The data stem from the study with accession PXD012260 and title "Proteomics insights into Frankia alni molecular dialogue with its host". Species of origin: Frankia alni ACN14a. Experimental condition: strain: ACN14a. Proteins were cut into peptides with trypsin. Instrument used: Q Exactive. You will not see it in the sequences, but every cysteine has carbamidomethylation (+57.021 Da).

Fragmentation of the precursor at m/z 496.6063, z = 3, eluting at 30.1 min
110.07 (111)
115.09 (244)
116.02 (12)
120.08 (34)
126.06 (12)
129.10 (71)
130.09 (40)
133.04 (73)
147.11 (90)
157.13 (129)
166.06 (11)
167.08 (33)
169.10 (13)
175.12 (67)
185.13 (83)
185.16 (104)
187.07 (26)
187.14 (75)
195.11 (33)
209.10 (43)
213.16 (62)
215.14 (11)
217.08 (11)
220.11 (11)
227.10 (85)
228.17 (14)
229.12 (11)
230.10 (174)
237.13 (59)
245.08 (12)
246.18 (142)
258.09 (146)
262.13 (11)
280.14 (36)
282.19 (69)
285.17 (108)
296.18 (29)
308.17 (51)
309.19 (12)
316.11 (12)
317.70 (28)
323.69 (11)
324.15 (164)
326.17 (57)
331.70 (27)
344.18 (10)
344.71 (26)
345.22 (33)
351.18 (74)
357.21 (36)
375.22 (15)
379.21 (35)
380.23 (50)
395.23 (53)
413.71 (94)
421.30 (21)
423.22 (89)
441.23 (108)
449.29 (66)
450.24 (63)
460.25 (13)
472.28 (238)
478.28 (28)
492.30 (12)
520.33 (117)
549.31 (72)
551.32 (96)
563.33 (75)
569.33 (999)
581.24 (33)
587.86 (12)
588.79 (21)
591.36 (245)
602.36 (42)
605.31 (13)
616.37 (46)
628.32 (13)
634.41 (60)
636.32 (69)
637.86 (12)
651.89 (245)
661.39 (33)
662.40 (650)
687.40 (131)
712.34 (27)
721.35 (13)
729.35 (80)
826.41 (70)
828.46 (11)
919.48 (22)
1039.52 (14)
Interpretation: LVVHAAAPCPPEVK (confidence 0.99)
Modified residues: only the fixed ones; Elemental formula: C67H110N18O18S; Monoisotopic mass: 1486.7966 Da; Share of listed intensity explained: 71%; Cleavages seen: 12 of 13; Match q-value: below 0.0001; Source protein: Acyl-CoA synthetase, long-chain fatty acid:CoA ligase (FRAAL1640, Q0RQ81); Protein positions: 286-299
Marked peaks: [(110.07, "imm(H)"), (129.10, "y1-H2O+"), (130.09, "y1-NH3+"), (133.04, "imm(C(cam))"), (147.11, "y1+"), (169.10, "internal AP"), (185.16, "a2+"), (195.11, "internal PP"), (209.10, "internal HA"), (213.16, "b2+"), (227.10, "internal PE"), (228.17, "y2-H2O+"), (229.12, "internal EV"), (230.10, "internal PC-CO"), (237.13, "internal VH"), (246.18, "y2+"), (258.09, "internal PC"), (280.14, "internal HAA"), (285.17, "y5++"), (296.18, "b6++"), (308.17, "internal VHA"), (324.15, "internal PPE"), (326.17, "internal PEV"), (331.70, "b7++"), (351.18, "internal HAAA"), (357.21, "y3-H2O+"), (375.22, "y3+"), (379.21, "internal VHAA"), (380.23, "b8++"), (413.71, "y7++"), (421.30, "a4+"), (423.22, "internal PPEV"), (449.29, "b4+"), (460.25, "b9++"), (472.28, "y4+"), (520.33, "b5+"), (551.32, "y5-H2O+"), (569.33, "y5+"), (581.24, "internal PCPPE"), (588.79, "y11++"), (591.36, "b6+"), (634.41, "a7+"), (662.40, "b7+"), (712.34, "y6-NH3+"), (729.35, "y6+"), (826.41, "y7+"), (919.48, "b9+"), (1039.52, "y10+")]